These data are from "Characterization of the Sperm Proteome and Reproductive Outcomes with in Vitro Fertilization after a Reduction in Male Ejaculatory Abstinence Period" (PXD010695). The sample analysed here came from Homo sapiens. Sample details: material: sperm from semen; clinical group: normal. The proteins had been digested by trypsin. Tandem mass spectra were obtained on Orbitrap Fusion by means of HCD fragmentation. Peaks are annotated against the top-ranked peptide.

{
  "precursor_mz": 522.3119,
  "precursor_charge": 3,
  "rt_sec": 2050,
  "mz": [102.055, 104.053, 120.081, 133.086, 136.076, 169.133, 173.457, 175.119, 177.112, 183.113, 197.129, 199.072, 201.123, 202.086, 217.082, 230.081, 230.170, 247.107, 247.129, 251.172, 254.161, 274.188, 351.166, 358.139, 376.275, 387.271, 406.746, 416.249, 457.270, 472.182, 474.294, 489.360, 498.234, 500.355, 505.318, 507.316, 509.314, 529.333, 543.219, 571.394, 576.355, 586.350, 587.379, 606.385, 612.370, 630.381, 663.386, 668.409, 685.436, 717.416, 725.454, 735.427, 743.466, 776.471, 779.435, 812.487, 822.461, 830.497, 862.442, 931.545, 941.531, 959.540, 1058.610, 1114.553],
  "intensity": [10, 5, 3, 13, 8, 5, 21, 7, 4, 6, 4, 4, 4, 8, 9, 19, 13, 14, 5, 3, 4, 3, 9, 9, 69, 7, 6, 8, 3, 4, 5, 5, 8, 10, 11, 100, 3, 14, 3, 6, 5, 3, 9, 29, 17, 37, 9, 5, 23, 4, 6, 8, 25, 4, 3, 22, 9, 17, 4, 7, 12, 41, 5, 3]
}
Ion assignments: immonium E at 102.055; immonium M at 104.053; internal LS-H2O at 183.113; internal SE-H2O at 199.072; internal LS at 201.123; internal SE at 217.082; intact tag at 230.170; y2^2 at 254.161; y1 at 376.275; b1 at 416.249; y2 at 507.316; b2 at 529.333; y3 at 606.385; b3-H2O at 612.370; b3 at 630.381; y4-H2O at 717.416; b4-H2O at 725.454; y4 at 735.427; b4 at 743.466; b5-H2O at 812.487; y5 at 822.461; b5 at 830.497; a6 at 931.545; b6-H2O at 941.531; b6 at 959.540; b7 at 1058.610
Best match: [TMT6plex]-WLTLSEVMK[TMT6plex] (confidence 99%)
Monoisotopic mass: 1563.9100 Da; Mass error: +2.5 ppm; Explained intensity: 64%; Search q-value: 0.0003; From protein: Rhophilin-2 (RHPN2, Q8IUC4); Position in protein: 568-576; Taxon: Homo sapiens; Measured neutral mass: 1563.914 Da; Order taken from the database: none